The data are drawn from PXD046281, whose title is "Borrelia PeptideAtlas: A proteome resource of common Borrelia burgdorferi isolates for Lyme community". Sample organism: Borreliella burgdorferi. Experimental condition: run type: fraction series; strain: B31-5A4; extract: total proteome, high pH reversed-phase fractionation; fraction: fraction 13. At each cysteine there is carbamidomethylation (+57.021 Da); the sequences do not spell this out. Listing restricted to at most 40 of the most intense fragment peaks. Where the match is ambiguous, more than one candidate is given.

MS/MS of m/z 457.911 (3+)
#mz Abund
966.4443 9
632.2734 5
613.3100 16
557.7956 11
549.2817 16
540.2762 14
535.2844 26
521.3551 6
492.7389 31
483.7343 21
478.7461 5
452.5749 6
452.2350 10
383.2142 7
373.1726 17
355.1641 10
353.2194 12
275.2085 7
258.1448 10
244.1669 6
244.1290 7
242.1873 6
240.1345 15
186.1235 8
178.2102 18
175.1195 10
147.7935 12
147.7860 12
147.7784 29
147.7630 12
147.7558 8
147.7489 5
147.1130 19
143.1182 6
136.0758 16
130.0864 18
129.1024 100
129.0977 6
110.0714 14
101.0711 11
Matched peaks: none made
Leading candidate: no peptide assigned